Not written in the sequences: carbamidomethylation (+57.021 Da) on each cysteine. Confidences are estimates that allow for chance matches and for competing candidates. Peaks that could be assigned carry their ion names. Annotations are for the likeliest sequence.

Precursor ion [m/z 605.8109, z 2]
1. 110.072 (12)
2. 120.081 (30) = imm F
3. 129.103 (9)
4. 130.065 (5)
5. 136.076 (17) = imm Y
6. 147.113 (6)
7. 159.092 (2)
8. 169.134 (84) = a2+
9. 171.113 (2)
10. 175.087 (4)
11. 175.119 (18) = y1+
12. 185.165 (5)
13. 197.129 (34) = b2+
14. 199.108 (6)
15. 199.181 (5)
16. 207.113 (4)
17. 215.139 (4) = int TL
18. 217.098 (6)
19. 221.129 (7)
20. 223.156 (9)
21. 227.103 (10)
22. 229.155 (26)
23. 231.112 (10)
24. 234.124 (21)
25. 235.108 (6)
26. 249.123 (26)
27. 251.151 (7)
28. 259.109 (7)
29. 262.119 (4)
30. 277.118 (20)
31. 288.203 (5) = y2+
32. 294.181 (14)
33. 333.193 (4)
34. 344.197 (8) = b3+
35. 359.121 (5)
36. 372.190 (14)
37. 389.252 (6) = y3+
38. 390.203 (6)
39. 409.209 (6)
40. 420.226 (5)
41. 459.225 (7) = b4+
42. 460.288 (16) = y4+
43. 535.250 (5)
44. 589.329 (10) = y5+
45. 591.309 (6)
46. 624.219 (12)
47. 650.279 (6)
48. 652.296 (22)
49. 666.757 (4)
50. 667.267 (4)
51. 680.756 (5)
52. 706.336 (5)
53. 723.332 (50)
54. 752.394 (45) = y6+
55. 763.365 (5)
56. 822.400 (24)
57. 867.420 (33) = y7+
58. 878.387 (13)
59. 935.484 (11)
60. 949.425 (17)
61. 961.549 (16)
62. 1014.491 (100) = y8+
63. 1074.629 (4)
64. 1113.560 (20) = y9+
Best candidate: PVFDYEATLR [0.99]
Calculated mass: 1209.6030 Da; Error: +3.5 ppm; Cleavages seen: 9 of 9; Source protein: HLA class I histocompatibility antigen, alpha chain G (HLA-G, P17693); Observed mass: 1209.607 Da; Residues the ladder does not order: none

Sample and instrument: The sample analysed here came from Homo sapiens. Fragmented using HCD.